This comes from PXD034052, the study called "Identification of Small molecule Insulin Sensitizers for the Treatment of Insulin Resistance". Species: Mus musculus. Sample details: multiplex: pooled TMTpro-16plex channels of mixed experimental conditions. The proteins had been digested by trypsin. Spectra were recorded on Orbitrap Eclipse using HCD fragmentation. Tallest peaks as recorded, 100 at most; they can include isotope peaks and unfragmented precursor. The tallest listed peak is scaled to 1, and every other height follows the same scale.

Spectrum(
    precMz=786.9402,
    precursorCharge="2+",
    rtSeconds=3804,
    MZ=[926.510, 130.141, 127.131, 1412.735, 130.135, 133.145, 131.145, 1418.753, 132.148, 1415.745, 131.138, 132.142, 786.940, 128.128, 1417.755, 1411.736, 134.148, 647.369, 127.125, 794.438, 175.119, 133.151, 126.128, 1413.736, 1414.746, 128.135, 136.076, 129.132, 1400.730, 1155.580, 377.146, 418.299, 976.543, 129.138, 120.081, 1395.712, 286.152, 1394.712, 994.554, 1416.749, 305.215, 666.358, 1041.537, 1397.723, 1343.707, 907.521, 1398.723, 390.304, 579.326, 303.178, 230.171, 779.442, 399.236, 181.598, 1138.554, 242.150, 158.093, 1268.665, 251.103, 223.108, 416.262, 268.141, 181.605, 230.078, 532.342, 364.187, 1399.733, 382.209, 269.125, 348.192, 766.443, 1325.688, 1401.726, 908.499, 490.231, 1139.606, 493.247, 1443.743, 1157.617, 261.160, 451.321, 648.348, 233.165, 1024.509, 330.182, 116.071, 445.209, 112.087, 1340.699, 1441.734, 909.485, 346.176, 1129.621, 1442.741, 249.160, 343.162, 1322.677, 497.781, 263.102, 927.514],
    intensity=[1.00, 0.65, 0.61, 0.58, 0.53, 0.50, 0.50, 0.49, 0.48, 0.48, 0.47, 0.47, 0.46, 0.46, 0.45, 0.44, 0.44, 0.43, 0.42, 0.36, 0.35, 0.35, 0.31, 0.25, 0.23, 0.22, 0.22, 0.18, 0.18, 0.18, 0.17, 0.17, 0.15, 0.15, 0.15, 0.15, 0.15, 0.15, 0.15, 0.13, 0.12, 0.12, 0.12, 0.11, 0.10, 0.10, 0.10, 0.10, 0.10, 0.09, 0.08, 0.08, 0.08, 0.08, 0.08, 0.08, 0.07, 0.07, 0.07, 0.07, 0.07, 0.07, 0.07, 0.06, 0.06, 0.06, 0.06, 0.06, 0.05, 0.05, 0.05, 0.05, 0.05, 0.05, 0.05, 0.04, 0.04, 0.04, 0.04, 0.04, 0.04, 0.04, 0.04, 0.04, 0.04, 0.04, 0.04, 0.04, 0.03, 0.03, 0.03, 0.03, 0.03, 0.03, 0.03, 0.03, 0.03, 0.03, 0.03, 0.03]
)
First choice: [TMTpro]-LNDFISYLQR
Certainty: 99%
Calculated mass: 1571.8632 Da | Share of listed intensity explained: 72% | Bond coverage: 9 of 9 | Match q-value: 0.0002 | From protein: Protein disulfide-isomerase A3 (Pdia3, P27773) | Residues: 473-482 | Species: Mus musculus | Measured neutral mass: 1571.866 Da | Termini: one end was not made by the enzyme | Order not fixed by the main ion series: none
Ion assignments:
Imm-R-NH3: 112.087
Imm-F: 120.081
reporter: 126.128
reporter: 127.125
reporter: 127.131
reporter: 128.128
reporter: 128.135
reporter: 129.132
reporter: 129.138
reporter: 130.135
reporter: 130.141
reporter: 131.138
reporter: 131.145
reporter: 132.142
reporter: 132.148
reporter: 133.145
reporter: 133.151
reporter: 134.148
Imm-Y: 136.076
y1-NH3: 158.093
y1: 175.119
internal SY-CO: 223.108
internal ND: 230.078
internal FI-CO: 233.165
internal LQ: 242.150
internal SY: 251.103
internal FI: 261.160
internal DF: 263.102
y2-NH3: 286.152
y2: 303.178
whole tag: 305.215
internal FIS-H2O: 330.182
internal ISY-H2O: 346.176
internal FIS: 348.192
internal ISY: 364.187
internal NDF: 377.146
a1: 390.304
y3-NH3: 399.236
y3: 416.262
b1: 418.299
internal NDFI: 490.231
b2: 532.342
y4: 579.326
b3: 647.369
y5-H2O: 648.348
y5: 666.358
a4: 766.443
y6: 779.442
parent^2: 786.940
b4: 794.438
b5: 907.521
y7-H2O: 908.499
y7-NH3: 909.485
y7: 926.510
y7+i: 927.514
b6-H2O: 976.543
b6: 994.554
y8-NH3: 1024.509
y8: 1041.537
a7: 1129.621
y9-NH3: 1138.554
b7-H2O: 1139.606
y9: 1155.580
b7: 1157.617